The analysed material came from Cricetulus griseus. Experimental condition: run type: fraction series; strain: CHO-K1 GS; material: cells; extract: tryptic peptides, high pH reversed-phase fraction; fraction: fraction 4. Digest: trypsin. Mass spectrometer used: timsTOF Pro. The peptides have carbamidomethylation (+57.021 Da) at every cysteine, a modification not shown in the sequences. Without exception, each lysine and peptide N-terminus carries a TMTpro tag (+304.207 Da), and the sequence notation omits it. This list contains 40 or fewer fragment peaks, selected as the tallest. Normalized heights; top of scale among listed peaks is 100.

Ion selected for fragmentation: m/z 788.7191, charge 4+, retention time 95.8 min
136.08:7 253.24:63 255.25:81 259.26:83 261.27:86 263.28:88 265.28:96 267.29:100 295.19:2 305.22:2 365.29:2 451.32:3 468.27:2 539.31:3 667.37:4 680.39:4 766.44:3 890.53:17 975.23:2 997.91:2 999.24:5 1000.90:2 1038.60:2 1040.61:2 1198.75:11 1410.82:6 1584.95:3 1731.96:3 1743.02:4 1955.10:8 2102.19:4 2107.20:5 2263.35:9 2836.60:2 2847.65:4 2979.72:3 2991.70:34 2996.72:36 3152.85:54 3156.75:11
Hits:
  YAQVKPDGTYVKPLNNK 0.90
PTMs: only the fixed ones | Calculated mass: 3150.8547 Da | Precursor error: -2.4 ppm | Explained intensity: 6% | Backbone bonds with an ion: 9 of 16 | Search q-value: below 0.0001 | Measured neutral mass: 3150.847 Da | Order not fixed by the main ion series: P6-D7, G8-Y10, V11-K12, P13-N16
Peak labels: [(451.32, "y1"), (468.27, "b1"), (539.31, "b2"), (667.37, "b3"), (766.44, "b4"), (1198.75, "b5"), (1410.82, "b7"), (1731.96, "b10"), (2263.35, "b12"), (136.08, "imm. Y")]